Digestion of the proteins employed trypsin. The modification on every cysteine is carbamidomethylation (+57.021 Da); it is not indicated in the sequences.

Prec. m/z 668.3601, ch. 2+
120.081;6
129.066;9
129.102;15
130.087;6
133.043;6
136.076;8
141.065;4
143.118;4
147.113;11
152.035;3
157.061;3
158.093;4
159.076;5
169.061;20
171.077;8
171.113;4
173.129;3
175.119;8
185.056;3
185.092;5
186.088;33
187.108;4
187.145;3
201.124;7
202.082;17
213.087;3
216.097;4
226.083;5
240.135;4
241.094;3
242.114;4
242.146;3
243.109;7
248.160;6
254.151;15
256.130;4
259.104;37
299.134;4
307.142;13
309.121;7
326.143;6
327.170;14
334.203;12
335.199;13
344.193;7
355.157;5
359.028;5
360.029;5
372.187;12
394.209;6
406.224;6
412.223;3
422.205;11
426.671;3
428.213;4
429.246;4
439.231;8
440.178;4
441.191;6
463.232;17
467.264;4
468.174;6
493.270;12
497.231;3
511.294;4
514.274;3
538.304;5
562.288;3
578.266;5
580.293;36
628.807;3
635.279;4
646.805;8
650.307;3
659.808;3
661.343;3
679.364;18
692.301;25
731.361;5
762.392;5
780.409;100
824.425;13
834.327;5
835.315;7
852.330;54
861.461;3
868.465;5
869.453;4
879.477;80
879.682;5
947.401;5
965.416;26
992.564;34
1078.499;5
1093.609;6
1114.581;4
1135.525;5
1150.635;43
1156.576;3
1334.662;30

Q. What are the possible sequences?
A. GQGTLVTVSSASTK
P(correct): 0.99

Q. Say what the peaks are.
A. y1-18 at 129.102 | y1-17 at 130.087 | internal-GT-18 at 141.065 | y1 at 147.113 | a2 at 158.093 | internal-GT at 159.076 | b2-17 at 169.061 | internal-VT-28 at 173.129 | b2 at 186.088 | internal-VS at 187.108 | internal-VT at 201.124 | b3-17 at 226.083 | b3 at 243.109 | y2 at 248.160 | b4-18 at 326.143 | y3 at 335.199 | y4 at 406.224 | b5-18 at 439.231 | y5 at 493.270 | b6-18 at 538.304 | y6-18 at 562.288 | y6 at 580.293 | y7-18 at 661.343 | y7 at 679.364 | y8-18 at 762.392 | y8 at 780.409 | y9-18 at 861.461 | y9 at 879.477 | y10 at 992.564 | y11 at 1093.609 | y12 at 1150.635

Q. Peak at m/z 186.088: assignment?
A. Ion: b2. m/z: 186.088. Corresponds to the first 2 residues (GQ), charge 1+.

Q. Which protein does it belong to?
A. Immunoglobulin gamma-1 heavy chain (P0DOX5), residues 110 to 123.

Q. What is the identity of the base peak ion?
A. mz=780.409; ion=y8; description=the last 8 residues (TVSSASTK), charge 1+